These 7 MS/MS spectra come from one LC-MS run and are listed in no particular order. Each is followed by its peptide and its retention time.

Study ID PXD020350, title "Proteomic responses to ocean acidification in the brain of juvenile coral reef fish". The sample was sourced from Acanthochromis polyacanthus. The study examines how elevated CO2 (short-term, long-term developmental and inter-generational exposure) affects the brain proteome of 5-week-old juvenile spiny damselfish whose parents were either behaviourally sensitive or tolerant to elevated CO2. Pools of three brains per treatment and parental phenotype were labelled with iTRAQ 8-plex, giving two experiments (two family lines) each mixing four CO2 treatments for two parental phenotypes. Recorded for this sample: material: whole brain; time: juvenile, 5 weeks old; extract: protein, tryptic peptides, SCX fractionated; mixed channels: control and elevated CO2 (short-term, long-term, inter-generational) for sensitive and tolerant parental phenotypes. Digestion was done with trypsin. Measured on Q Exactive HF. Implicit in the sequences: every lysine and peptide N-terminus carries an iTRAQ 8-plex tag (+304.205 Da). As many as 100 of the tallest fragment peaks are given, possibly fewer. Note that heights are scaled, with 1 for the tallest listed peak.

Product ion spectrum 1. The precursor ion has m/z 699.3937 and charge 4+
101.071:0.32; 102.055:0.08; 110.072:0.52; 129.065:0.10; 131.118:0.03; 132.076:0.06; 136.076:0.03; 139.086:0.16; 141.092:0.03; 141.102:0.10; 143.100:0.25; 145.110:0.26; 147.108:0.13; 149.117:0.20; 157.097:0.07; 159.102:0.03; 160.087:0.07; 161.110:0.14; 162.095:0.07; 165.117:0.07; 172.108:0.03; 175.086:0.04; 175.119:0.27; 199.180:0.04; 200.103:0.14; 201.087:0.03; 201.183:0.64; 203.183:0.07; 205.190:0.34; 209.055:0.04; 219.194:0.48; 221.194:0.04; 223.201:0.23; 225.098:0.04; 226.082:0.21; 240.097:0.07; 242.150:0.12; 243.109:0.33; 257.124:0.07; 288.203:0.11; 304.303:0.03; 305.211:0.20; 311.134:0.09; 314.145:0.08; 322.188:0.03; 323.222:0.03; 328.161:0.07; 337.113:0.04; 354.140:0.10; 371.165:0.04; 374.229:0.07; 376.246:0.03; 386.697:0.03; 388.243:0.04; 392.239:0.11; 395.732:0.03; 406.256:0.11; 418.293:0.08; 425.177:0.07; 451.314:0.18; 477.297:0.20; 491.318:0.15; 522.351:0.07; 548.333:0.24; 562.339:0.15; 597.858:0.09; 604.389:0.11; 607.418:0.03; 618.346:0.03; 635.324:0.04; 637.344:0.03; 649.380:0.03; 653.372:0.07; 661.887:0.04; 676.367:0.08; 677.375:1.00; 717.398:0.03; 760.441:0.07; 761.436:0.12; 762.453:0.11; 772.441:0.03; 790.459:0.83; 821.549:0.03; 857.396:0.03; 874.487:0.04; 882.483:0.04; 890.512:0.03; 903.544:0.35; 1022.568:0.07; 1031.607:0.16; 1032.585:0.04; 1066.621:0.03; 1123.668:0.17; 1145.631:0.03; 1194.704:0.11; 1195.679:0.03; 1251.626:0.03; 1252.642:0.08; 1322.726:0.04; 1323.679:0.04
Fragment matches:
101.07  imm. Q
102.06  imm. E
175.12  y1
257.12  internal QAG
305.21  cleaved tag
314.15  internal NQA
328.16  internal QAQ
371.17  internal QNQ
406.26  b1
477.30  b2
548.33  b3
562.34  y8^2
597.86  y9^2
607.42  y2
649.38  a4
653.37  y10-NH3^2
661.89  y10^2
677.38  b4
717.40  y11-NH3^2
761.44  y12^2
790.46  b5
821.55  y4
882.48  y14^2
903.54  b6
1031.61  b7
1123.67  y8
1194.70  y9
Rank 1: TAAELLQNQAQQAGGSTTLKR [near certain]
RT: 22.6 min

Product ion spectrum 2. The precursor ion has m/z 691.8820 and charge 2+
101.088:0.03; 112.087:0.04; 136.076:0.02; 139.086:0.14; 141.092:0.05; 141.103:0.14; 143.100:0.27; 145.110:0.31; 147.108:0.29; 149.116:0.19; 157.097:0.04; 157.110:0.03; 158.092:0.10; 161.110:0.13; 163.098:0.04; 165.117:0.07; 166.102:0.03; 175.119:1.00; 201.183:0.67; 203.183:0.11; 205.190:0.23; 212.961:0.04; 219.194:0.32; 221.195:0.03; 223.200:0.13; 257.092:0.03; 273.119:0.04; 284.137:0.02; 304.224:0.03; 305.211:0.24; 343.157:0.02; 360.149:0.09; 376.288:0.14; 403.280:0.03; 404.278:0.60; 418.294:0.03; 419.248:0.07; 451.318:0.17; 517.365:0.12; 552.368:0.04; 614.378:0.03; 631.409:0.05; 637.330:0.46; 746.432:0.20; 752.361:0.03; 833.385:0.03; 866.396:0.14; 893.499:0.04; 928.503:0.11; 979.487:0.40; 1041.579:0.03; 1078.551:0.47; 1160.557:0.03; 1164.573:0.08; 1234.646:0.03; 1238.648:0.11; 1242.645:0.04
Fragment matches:
112.09  imm. R-NH3
157.11  y1-H2O
158.09  y1-NH3
175.12  y1
273.12  y2-NH3
305.21  cleaved tag
360.15  y3-NH3
376.29  a1
404.28  b1
517.37  b2
614.38  b3-NH3
631.41  b3
637.33  y5
746.43  b4
752.36  y6
866.40  y7
893.50  b5
979.49  y8
Rank 1: VLNDFLSDR [near certain]
RT: 32.2 min

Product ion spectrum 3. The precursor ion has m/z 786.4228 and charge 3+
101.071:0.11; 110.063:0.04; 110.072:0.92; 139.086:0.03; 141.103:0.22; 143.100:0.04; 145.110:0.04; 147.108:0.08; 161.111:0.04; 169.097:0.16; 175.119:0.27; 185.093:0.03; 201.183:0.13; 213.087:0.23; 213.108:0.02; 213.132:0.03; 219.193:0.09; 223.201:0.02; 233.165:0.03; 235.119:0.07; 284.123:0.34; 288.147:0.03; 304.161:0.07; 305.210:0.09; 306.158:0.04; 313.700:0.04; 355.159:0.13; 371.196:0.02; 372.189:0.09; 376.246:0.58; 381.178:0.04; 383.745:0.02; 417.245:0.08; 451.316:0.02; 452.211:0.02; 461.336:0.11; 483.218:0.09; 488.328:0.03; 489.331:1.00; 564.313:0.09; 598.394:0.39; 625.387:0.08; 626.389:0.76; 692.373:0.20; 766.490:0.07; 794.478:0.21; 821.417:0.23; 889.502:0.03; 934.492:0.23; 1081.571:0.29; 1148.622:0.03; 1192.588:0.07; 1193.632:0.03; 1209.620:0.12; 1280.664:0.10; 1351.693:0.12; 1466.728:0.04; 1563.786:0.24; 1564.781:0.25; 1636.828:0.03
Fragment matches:
101.07  imm. Q
110.07  imm. H
141.10  internal PA-CO
169.10  internal PA
175.12  y1
185.09  internal PD-CO
213.09  internal PD
235.12  internal HP
284.12  internal APD
304.16  y2
305.21  cleaved tag
306.16  internal HPA
313.70  b3^2
355.16  internal APDA
376.25  b1
381.18  internal PAPD
417.25  y3
452.21  internal PAPDA
461.34  a2
483.22  internal PDAAQ
489.33  b2
564.31  y4
598.39  a3
626.39  b3
692.37  y5
766.49  a5
794.48  b5
821.42  y6
934.49  y7
1081.57  y8
1148.62  b9
1192.59  y9-NH3
1209.62  y9
1280.66  y10
1351.69  y11
1466.73  y12
1563.79  y13
1564.78  y13+i
Rank 1: ALHPAPDAAQFLEQFLER [near certain]
RT: 40.2 min

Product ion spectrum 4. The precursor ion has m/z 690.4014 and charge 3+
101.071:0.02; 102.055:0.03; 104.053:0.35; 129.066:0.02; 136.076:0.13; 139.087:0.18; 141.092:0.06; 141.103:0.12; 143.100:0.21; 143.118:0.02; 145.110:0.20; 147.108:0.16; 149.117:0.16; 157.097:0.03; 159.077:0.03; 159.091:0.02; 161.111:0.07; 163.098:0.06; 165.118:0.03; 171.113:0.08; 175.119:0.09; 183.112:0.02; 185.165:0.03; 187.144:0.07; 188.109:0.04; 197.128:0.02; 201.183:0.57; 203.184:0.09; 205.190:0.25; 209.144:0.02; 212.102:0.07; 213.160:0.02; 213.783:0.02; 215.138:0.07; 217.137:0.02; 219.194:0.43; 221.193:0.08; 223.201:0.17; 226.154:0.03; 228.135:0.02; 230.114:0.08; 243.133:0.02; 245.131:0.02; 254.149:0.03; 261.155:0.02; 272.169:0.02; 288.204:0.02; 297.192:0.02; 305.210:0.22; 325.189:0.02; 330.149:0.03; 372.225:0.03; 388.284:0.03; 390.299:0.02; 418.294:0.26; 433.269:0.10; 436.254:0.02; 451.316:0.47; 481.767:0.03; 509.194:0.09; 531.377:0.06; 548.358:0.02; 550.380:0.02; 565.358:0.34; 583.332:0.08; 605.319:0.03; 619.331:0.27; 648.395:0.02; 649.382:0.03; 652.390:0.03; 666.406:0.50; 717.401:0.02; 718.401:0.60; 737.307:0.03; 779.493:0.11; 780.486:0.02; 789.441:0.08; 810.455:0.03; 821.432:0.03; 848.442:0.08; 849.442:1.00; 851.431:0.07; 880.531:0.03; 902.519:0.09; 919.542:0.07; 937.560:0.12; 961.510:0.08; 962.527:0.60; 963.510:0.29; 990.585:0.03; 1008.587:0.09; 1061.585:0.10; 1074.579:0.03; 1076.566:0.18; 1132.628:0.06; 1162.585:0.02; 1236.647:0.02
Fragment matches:
101.07  imm. Q
104.05  imm. M
129.07  internal AG
143.12  internal VA-CO
159.08  internal GT
171.11  internal VA
185.17  internal IV-CO
187.14  internal TL-CO
197.13  internal TL-H2O
212.10  internal AGT-H2O
213.16  internal IV
215.14  internal TL
217.14  internal MI-CO
228.14  internal VAG
230.11  internal AGT
245.13  internal MI
305.21  cleaved tag
325.19  y3-NH3^2
433.27  b1
451.32  y1
565.36  y2
619.33  b3
648.40  y3-H2O
649.38  y3-NH3
666.41  y3
718.40  b4
779.49  y4
810.46  y13-NH3^2
849.44  b5
880.53  y5
919.54  y6-H2O
937.56  y6
962.53  b6
990.59  y7-H2O
1008.59  y7
1061.59  b7
1132.63  b8
Rank 1: QADVMIVAGTLTNK [near certain]
RT: 30.7 min

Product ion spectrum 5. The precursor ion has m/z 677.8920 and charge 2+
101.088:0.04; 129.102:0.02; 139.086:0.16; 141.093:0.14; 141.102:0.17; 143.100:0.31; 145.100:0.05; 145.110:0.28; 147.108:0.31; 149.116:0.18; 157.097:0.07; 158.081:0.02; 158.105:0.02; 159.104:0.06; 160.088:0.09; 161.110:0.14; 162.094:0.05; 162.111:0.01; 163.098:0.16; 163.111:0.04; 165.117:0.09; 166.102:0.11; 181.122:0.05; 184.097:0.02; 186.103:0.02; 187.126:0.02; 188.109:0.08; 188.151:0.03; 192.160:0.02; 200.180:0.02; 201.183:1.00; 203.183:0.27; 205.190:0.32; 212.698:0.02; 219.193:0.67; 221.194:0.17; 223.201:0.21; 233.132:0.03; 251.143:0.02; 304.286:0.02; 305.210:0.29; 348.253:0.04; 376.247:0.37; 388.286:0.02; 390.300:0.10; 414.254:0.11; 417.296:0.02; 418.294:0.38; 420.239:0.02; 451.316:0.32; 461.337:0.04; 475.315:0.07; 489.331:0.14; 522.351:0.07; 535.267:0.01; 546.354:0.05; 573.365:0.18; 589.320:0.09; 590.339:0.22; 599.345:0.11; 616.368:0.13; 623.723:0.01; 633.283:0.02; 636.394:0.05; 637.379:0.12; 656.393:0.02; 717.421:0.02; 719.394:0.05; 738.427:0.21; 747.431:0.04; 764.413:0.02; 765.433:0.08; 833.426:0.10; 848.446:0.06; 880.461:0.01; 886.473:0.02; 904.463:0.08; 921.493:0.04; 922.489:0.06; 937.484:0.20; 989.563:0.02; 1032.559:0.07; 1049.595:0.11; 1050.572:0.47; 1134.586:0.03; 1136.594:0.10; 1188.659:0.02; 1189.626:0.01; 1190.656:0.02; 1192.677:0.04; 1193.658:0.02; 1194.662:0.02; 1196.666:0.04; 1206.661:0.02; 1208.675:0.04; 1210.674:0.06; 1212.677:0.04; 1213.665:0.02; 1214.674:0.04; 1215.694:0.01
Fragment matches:
305.21  cleaved tag
390.30  a1
418.29  b1
451.32  y1
475.32  b2
522.35  y2
590.34  b3
636.39  y3
747.43  y4-H2O
765.43  y4
833.43  b5
880.46  y5
904.46  b6
937.48  y6
Rank 1: IGDENAK [near certain]
RT: 12.5 min

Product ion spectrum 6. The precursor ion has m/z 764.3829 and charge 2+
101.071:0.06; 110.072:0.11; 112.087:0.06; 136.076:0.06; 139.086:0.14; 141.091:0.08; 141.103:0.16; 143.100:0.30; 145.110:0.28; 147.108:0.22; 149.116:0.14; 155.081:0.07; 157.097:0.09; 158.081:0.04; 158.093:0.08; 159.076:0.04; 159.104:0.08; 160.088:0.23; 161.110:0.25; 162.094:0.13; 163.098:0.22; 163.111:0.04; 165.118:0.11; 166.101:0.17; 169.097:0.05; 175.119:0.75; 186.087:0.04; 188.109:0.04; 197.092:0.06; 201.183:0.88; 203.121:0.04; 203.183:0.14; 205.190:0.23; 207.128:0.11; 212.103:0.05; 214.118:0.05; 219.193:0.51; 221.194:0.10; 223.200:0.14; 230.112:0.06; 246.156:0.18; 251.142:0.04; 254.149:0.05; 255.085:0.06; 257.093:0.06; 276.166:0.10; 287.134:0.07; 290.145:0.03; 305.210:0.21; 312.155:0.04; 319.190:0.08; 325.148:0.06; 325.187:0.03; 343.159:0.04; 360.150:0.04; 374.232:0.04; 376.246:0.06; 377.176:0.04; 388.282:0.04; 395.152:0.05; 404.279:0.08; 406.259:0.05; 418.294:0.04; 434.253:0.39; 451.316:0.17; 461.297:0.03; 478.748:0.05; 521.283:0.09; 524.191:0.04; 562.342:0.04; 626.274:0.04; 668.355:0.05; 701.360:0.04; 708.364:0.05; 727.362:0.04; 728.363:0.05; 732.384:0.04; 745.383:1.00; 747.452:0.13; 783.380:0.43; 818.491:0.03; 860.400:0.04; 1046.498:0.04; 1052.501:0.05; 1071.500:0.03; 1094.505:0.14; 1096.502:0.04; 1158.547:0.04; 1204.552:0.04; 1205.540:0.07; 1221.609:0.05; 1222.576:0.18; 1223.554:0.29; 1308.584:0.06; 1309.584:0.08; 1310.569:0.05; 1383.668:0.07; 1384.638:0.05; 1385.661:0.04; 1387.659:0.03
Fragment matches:
112.09  imm. R-NH3
158.09  y1-NH3
175.12  y1
290.15  y2
305.21  cleaved tag
360.15  y3-NH3
377.18  y3
406.26  a1
434.25  b1
521.28  b2
668.36  b3
727.36  y7-H2O
728.36  y7-NH3
745.38  y7
783.38  b4
860.40  y8
1052.50  b7
1094.51  y10
Rank 1: ESFDPTAVSDR [near certain]
RT: 19.9 min

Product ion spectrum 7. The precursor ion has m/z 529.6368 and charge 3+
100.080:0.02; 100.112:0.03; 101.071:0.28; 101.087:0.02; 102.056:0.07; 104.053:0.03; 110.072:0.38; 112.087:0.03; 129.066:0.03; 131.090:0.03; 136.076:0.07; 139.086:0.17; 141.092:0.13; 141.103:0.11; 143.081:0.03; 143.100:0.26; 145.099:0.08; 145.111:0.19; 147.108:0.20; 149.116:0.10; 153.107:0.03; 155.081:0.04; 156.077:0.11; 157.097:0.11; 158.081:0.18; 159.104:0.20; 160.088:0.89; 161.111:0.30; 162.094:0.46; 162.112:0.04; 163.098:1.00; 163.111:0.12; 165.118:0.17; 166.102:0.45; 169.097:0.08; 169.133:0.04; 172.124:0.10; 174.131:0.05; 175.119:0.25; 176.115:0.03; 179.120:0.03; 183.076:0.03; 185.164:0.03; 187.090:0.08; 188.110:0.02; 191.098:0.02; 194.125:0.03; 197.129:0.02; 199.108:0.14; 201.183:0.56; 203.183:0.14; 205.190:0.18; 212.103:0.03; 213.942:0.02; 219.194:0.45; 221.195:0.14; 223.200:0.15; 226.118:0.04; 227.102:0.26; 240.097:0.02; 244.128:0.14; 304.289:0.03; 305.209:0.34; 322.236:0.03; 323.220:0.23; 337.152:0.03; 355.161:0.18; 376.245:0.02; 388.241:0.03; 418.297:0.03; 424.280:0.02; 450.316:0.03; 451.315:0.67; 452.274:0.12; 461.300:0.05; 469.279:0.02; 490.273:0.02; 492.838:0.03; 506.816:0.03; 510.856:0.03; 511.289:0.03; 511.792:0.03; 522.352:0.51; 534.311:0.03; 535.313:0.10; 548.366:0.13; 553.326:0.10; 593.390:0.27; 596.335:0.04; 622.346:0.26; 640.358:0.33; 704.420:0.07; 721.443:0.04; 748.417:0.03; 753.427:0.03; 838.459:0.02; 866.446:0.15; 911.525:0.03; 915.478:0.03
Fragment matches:
101.07  imm. Q
102.06  imm. E
305.21  cleaved tag
424.28  a1
451.32  y1
452.27  b1
522.35  y2
535.31  b2-H2O
553.33  b2
593.39  y3
622.35  b3-H2O
640.36  b3
704.42  y4-NH3
721.44  y4
838.46  a5
866.45  b5
Rank 1: FTSPEQAAK [near certain]
RT: 15.7 min